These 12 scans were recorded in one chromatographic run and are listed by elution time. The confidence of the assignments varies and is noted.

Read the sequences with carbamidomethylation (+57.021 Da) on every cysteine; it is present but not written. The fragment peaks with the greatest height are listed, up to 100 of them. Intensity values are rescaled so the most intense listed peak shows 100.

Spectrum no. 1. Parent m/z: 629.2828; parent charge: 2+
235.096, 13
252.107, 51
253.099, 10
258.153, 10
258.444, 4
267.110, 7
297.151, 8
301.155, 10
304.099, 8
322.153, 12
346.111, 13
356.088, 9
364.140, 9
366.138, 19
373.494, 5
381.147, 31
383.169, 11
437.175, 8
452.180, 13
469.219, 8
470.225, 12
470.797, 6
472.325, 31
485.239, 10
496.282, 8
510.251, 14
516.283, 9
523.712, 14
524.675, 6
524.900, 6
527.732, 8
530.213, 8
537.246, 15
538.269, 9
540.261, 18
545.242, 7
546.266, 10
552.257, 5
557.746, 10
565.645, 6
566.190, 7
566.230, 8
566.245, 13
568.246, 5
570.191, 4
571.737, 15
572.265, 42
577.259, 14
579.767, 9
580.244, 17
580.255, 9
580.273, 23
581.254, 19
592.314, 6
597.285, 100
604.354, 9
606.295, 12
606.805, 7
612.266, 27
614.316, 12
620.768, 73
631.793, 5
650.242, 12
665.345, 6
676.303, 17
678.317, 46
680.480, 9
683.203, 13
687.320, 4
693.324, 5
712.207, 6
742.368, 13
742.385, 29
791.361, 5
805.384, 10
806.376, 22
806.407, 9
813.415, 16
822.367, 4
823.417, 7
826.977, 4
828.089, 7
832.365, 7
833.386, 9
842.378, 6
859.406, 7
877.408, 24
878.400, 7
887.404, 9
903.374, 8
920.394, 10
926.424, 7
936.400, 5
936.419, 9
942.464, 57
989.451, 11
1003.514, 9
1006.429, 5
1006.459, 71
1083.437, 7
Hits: {"NHEAQIQDM[Oxidation]R": 0.99}
Formula: C49H80N18O19S
Theoretical neutral mass: 1256.5568 Da
Species: Homo sapiens
Annotation: prec-CH4SO(2+) (597.29); prec-NH3(2+) (620.77); y8 (1006.46); b2 (252.11); y5 (678.32); y9(2+) (572.27); b3 (381.15); y7 (877.41); y6 (806.38); y9-CH4SO(2+) (540.26); b6-NH3 (676.30); b5 (580.24); y7-CH4SO (813.42); b4 (452.18); y5-CH4SO (614.32); y2 (322.15); y8-NH3 (989.45); y2-CH4SO (258.15); b8 (936.42); y3 (437.18); y7-H2O (859.41); b9 (1083.44); b6 (693.32)

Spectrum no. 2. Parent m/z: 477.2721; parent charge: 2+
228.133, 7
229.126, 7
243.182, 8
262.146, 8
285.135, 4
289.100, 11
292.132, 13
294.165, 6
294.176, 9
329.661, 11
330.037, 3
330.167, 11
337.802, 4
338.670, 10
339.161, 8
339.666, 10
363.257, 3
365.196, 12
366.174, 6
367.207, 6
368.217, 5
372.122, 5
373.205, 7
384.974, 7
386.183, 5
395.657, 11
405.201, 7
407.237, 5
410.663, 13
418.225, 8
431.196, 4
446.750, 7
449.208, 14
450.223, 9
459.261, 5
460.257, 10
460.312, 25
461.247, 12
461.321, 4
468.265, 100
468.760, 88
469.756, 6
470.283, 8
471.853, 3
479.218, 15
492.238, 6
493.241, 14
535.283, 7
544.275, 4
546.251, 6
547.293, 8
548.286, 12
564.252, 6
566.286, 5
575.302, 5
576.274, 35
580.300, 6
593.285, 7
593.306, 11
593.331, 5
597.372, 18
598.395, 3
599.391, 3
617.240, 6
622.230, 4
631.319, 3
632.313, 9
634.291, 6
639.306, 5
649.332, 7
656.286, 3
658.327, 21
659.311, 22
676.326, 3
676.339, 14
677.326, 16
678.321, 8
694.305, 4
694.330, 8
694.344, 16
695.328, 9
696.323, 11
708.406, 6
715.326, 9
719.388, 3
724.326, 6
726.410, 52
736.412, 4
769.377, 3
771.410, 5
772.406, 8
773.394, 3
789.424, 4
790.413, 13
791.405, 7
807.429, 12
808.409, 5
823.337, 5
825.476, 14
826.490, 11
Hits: {"QVEHVTIK": 0.99}
Formula: C42H72N12O13
Theoretical neutral mass: 952.5342 Da
Species: Homo sapiens
Annotation: prec-H2O(2+) (468.27); prec-NH3(2+) (468.76); y6 (726.41); b5-NH3 (576.27); y4 (460.31); y5 (597.37); b6-NH3 (677.33); b6 (694.34); y7 (825.48); b6-H2O (676.34); b7-NH3 (790.41); b7 (807.43); b5 (593.31); b6-H2O(2+) (338.67); b3-H2O (339.16); b2 (228.13); y6-H2O (708.41); internal VEH (366.17); b5-H2O (575.30); b7-H2O (789.42)

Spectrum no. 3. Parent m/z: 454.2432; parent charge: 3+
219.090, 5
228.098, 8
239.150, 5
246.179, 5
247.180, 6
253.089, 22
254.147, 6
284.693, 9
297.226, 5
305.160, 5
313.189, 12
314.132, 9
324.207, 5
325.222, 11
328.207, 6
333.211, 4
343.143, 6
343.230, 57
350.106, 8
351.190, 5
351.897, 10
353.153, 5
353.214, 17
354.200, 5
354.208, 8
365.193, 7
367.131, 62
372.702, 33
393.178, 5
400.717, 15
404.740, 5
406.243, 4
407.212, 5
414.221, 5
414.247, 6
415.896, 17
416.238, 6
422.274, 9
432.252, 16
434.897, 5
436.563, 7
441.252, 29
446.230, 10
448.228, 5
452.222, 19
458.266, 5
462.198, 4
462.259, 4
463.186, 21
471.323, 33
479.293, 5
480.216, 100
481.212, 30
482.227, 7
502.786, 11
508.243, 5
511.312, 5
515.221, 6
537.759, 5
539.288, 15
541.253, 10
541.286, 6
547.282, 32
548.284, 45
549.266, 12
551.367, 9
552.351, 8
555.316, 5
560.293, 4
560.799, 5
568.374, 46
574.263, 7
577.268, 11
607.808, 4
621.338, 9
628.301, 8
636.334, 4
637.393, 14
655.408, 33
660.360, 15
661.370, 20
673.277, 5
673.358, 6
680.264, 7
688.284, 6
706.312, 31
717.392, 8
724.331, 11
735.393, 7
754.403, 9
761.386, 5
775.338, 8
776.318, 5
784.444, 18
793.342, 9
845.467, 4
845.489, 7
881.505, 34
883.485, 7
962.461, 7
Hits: {"DHNIPESPKPVK": 0.99}
Formula: C60H97N17O19
Theoretical neutral mass: 1359.7147 Da
Species: Homo sapiens
Annotation: b4 (480.22); b3 (367.13); y3 (343.23); y5 (568.37); y8 (881.51); y4 (471.32); y6 (655.41); b6 (706.31); y8(2+) (441.25); b2 (253.09); b4-NH3 (463.19); a4 (452.22); y7 (784.44); y11(3+) (415.90); y8-H2O(2+) (432.25); y6-H2O (637.39); b10-H2O(2+) (549.27); b5 (577.27); y3-H2O (325.22); y5(2+) (284.69); b7 (793.34); internal PKPV (422.27); internal PES (314.13); b7-H2O (775.34); b3-NH3 (350.11); y6(2+) (328.21); y2 (246.18); b7-NH3 (776.32); internal PESPKP (636.33); b4-H2O (462.20); b11(2+) (607.81)

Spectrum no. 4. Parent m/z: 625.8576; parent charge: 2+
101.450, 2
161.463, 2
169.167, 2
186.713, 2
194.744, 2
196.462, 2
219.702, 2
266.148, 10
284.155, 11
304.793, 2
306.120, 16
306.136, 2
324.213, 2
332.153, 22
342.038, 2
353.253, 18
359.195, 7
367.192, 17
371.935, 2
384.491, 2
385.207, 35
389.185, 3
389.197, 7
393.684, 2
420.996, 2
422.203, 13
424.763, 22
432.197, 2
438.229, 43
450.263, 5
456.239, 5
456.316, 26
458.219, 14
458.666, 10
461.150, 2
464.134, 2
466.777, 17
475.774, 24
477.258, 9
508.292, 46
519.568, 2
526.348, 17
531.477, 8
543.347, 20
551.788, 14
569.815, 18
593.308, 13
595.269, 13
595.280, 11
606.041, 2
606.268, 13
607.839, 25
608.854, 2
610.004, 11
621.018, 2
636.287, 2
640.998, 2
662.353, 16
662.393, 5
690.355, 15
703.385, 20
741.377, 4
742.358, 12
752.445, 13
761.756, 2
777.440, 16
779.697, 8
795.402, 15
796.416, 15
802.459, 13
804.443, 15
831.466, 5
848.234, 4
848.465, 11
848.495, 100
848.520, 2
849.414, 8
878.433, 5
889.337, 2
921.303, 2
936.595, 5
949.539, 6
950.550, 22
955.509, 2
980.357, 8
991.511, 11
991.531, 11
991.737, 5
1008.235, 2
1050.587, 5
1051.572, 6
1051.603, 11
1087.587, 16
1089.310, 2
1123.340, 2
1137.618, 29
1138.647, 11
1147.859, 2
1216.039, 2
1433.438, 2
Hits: {"LSTTPAHSPVLK": 0.99}
Formula: C56H95N15O17
Theoretical neutral mass: 1249.7030 Da
Species: Homo sapiens
Annotation: y8 (848.50); b4-H2O (385.21); y11 (1137.62); y4 (456.32); y5 (543.35); b7-H2O (690.36); b8 (795.40); b10 (991.51); b8-H2O(2+) (389.20); y9 (949.54); y6-H2O (662.39); y8-NH3 (831.47); y10 (1050.59)

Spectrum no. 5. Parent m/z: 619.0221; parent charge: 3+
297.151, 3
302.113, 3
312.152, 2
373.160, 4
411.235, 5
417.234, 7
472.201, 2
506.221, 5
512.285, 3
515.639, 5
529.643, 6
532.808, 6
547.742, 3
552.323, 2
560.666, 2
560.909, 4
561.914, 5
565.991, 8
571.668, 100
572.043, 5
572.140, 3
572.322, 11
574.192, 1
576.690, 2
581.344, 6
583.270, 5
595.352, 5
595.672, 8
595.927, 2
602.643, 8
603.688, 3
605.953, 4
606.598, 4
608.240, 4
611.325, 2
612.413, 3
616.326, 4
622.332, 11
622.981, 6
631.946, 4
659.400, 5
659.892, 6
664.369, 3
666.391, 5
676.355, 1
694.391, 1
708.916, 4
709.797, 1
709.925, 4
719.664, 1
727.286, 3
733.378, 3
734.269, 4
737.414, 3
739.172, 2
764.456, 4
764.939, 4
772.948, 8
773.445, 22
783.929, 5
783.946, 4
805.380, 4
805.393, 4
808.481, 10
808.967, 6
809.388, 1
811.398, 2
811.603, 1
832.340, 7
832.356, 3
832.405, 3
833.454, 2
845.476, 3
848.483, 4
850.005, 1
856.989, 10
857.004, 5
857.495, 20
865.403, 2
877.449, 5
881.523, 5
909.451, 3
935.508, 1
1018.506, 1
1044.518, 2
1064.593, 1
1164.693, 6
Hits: {"AAPAQVRPPSPGNIRPVK": 0.90}
Formula: C82H139N27O22
Theoretical neutral mass: 1854.0588 Da
Species: Homo sapiens
Annotation: y16(3+) (571.67); b8-H2O (773.45); b13(2+) (622.33); y15(2+) (808.48); y14(2+) (772.95); y10(2+) (532.81); y11(2+) (581.34); y16(2+) (857.00); y12(2+) (659.40); y14-NH3(2+) (764.46); y16-NH3(2+) (848.48); y13(2+) (708.92); y5 (612.41); b7 (694.39)

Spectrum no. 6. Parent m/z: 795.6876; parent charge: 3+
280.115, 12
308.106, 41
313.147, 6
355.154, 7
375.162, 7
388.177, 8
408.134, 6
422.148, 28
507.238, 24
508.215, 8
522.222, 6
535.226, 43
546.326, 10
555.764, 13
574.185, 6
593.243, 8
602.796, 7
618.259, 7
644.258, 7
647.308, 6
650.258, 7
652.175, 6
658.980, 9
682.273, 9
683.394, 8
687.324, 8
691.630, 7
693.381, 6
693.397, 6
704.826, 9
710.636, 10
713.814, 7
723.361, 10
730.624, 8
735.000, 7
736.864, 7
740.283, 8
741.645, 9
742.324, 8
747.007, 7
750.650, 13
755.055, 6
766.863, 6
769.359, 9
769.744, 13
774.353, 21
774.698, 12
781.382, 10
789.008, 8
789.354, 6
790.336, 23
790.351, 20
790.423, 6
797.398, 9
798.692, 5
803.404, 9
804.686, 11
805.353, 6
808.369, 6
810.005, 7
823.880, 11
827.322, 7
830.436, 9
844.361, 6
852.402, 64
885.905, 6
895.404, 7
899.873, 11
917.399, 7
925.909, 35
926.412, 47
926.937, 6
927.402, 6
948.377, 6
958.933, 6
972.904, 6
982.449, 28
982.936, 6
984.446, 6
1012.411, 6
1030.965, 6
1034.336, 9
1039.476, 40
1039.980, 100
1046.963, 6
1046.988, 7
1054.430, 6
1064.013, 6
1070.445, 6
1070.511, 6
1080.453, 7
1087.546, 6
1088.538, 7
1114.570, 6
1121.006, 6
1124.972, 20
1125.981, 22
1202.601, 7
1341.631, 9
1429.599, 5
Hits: {"FCNIM[Oxidation]GSSNGVDQEHFSNVVK": 0.99}
Formula: C100H153N29O35S2
Theoretical neutral mass: 2384.0525 Da
Species: Homo sapiens
Annotation: y16(2+) (852.40); y17(2+)+i (926.41); b4 (535.23); b2 (308.11); y19(2+) (1039.48); y17(2+) (925.91); b3 (422.15); y18(2+) (982.45); a4 (507.24); prec-CH4SO(3+) (774.35); a2 (280.12); y15(2+) (823.88); y5 (546.33); b5 (682.27); y7 (830.44); y12-NH3 (1341.63); y13(2+) (736.86); y17-NH3(2+) (917.40); y10 (1202.60); y6 (693.40); y9-NH3 (1070.51); y9 (1087.55); b19(2+) (1070.45); b18-NH3(2+) (1012.41); y19-NH3(2+) (1030.97)

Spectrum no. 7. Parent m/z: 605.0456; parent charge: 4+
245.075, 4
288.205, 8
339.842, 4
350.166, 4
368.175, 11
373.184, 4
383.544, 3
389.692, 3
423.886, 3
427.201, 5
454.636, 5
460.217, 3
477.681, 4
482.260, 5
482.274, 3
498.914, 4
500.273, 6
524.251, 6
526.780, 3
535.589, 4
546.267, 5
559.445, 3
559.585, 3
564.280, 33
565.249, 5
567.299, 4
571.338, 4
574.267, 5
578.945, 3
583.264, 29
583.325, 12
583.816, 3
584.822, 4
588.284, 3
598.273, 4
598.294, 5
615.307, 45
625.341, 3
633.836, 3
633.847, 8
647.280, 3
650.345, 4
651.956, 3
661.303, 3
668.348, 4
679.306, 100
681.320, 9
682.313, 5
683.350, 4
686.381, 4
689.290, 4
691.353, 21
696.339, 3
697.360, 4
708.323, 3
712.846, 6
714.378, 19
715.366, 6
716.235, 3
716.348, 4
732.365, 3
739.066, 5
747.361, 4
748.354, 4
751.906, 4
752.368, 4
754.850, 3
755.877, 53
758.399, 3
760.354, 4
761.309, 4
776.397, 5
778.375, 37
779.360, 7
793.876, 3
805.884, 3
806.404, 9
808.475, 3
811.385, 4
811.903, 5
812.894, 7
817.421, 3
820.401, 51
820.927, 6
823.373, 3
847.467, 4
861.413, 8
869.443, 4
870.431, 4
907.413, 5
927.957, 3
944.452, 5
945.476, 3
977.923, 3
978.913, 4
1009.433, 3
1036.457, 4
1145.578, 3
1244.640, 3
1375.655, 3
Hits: {"AESIDALSNKHSKEECSSLPSK": 0.60}
Annotation: b14(2+) (755.88); b15(2+) (820.40); y7 (778.38); b13(2+) (691.35); y10-NH3(2+) (574.27); y8 (907.41); b15-H2O(2+) (811.39); y7-H2O (760.35); y9 (1036.46); b14-NH3(2+) (747.36); y7(2+) (389.69); b19(3+) (696.34)

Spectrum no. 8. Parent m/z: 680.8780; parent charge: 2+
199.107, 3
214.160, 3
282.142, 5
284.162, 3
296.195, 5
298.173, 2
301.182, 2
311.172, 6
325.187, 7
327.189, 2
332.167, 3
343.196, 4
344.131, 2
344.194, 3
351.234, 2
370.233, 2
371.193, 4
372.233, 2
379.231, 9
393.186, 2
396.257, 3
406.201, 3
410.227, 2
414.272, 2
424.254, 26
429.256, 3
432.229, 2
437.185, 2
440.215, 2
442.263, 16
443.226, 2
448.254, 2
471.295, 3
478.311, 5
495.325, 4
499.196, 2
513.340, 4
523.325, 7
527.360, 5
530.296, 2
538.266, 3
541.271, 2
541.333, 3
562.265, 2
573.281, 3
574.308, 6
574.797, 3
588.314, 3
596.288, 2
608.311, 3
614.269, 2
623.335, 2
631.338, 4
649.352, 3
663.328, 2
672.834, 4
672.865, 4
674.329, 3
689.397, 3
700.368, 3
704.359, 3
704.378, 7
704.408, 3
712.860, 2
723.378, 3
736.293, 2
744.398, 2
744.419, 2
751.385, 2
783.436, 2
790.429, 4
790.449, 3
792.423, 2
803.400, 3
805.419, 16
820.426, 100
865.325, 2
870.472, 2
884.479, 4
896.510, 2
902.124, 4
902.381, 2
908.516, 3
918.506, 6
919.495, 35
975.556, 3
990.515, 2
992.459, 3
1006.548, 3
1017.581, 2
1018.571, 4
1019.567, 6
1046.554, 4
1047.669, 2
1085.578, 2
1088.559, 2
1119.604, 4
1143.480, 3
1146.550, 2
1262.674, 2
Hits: {"AGLTVVPSYNALR": 0.90}
Formula: C61H101N17O18
Theoretical neutral mass: 1359.7510 Da
Species: Homo sapiens
Annotation: y7 (820.43); y8 (919.50); b5-H2O (424.25); b5 (442.26); b6-H2O (523.33); b4-H2O (325.19); internal VVP (296.20); y10 (1119.60); b4 (343.20); a6 (513.34); y9 (1018.57); b6 (541.33); y6 (723.38); y7-NH3 (803.40); b9-H2O (870.47); a5 (414.27)

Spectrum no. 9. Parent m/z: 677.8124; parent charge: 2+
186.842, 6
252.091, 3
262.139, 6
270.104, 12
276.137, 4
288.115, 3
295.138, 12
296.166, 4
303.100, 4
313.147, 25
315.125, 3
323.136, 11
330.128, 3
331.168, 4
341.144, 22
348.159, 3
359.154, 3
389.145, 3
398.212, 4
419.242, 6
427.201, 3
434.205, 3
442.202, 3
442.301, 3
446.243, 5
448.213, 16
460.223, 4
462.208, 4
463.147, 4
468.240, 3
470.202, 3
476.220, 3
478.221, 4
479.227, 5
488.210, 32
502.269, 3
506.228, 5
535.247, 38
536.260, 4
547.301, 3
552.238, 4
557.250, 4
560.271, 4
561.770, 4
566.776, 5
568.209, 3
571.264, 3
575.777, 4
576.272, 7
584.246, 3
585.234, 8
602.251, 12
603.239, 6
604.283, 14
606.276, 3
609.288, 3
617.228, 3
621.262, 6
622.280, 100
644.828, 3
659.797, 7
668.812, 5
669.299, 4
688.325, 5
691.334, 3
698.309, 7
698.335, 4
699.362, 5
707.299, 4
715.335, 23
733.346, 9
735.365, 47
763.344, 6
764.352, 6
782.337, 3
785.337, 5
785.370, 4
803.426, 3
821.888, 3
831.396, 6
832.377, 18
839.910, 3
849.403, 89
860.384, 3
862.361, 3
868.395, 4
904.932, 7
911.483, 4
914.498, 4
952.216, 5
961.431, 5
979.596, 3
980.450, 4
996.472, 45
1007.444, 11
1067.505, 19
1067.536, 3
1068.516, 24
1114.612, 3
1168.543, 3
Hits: {"EGTAFNISSWDK": 0.99}
Formula: C60H87N15O21
Theoretical neutral mass: 1353.6201 Da
Species: Homo sapiens
Annotation: y5 (622.28); y7 (849.40); y6 (735.37); y8 (996.47); y4 (535.25); b5-H2O (488.21); y9+i (1068.52); b7-H2O (715.34); b4-H2O (341.14); y9 (1067.51); y7-NH3 (832.38); y3 (448.21); y11-H2O(2+) (604.28); b6-H2O (602.25); b3-H2O (270.10); b7 (733.35); y10-NH3(2+) (576.27); y2 (262.14); y7-H2O (831.40); b6-NH3 (603.24); prec-H2O(2+) (668.81); b5 (506.23); y10-H2O(2+) (575.78); prec-NH3(2+) (669.30); y10 (1168.54); b4 (359.15); b3 (288.12); internal SWD (389.15)

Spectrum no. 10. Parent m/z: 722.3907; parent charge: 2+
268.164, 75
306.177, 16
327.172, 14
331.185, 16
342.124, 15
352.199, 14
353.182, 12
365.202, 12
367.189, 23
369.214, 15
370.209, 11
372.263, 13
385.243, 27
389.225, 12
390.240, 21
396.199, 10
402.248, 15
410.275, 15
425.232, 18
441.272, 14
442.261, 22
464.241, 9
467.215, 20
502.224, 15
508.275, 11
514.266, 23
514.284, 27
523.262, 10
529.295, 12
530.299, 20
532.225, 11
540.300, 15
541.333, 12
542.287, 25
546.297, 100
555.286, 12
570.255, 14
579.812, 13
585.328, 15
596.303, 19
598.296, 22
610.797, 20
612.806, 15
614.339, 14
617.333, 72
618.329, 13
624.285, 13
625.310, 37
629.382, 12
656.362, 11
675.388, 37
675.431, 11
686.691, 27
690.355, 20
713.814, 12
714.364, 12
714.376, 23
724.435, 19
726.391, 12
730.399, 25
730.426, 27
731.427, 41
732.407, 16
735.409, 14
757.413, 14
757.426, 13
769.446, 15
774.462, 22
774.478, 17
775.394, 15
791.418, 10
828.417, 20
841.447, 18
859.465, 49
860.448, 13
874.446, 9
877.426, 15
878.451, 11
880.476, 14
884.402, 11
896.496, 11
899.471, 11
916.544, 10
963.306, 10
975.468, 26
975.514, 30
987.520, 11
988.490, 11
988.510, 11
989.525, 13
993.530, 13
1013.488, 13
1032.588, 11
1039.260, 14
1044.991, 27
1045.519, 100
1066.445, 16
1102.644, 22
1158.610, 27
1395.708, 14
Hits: {"ATLLGEELASAAAAR": 0.99}
Formula: C61H106N18O22
Theoretical neutral mass: 1442.7729 Da
Species: Homo sapiens
Annotation: y6 (546.30); y11 (1045.52); b3-H2O (268.16); y7 (617.33); y9 (859.47); internal TLLG (385.24); y8 (730.43); y12 (1158.61); y11-H2O(2+) (514.27); y9-H2O (841.45); b6 (585.33); b9-H2O (880.48); y12(2+) (579.81); b7 (714.36); y10 (988.51); y11(2+) (523.26)

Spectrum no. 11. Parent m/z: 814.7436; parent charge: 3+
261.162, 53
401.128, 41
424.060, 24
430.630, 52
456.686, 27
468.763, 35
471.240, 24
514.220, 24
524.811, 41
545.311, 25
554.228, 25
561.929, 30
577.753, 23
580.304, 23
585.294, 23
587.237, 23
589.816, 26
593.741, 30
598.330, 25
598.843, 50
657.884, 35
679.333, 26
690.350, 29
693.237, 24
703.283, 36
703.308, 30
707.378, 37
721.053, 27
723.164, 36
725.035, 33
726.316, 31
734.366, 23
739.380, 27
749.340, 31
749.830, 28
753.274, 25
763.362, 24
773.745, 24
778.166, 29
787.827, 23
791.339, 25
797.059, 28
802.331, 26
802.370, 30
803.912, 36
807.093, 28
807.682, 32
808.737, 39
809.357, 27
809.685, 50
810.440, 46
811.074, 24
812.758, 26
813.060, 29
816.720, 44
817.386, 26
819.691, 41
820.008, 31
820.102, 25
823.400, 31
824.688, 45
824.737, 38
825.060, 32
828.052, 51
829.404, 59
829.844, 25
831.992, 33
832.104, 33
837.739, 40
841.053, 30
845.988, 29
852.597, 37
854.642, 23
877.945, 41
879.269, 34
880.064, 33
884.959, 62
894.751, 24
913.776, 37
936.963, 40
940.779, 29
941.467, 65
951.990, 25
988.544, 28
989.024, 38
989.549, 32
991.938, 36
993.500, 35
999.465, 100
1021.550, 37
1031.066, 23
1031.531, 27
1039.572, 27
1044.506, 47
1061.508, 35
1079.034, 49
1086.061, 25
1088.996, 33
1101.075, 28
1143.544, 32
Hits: {"LLDEVEELLDEVEELLEQER": 0.60, "GARGPTGKPGPKGTSGGDGPPGPPGER as its M+1 isotope": 0.15}
Different peptides fit this precursor.
Annotation for the first candidate: b8 (941.47); y15(2+) (936.96); prec-H2O(3+) (808.74); b4 (471.24)

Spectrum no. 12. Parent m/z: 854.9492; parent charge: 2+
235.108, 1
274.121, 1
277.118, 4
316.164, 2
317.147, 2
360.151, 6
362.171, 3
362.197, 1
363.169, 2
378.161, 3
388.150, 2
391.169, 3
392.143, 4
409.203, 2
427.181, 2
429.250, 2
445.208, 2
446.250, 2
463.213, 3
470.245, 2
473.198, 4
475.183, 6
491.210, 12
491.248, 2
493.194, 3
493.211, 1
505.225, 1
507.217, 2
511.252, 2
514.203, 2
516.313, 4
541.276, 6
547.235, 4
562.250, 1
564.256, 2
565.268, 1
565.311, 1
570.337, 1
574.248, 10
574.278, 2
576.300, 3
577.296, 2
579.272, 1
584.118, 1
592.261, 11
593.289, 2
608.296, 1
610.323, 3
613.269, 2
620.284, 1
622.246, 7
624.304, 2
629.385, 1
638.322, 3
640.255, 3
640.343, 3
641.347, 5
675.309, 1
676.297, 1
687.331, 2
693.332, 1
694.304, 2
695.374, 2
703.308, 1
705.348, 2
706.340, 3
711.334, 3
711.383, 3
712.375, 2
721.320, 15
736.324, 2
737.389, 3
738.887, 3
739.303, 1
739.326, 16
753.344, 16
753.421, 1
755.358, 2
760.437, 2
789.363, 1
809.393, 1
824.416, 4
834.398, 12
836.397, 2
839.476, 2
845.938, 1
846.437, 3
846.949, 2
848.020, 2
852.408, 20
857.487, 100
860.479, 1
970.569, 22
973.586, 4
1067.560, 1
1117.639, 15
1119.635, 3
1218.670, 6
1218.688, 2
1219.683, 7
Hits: {"VDFETFLPMLQAVAK": 0.99}
Formula: C80H125N17O22S
Theoretical neutral mass: 1707.8906 Da
Species: Homo sapiens
Annotation: y8 (857.49); y9 (970.57); b7 (852.41); b6 (739.33); y10 (1117.64); b6-H2O (721.32); b4 (491.21); b7-H2O (834.40); b5 (592.26); b5-H2O (574.25); internal PMLQA (541.28); b4-H2O (473.20); internal FE (277.12); y5 (516.31); internal DFE (392.14); a7 (824.42); a6 (711.33); b3 (362.17); y13-H2O(2+) (738.89); internal PMLQAV (640.34); prec-NH3(2+) (846.44); internal DFET (493.19); internal PMLQ (470.25); y11 (1218.69); y7 (760.44); y8(2+) (429.25); internal ETFL (491.25); prec-H2O(2+) (845.94)

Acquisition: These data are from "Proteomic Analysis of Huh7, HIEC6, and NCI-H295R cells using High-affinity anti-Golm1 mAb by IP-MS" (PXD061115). Organism: Homo sapiens. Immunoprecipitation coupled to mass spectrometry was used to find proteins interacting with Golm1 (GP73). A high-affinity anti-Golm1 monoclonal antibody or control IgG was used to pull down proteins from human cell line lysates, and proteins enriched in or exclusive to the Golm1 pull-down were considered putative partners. Conditions of this sample: strain: NCI-H295R; treatment: control IgG pull-down; extract: immunoprecipitation. For digestion, trypsin was used. Acquired on Bruker Daltonics timsTOF series.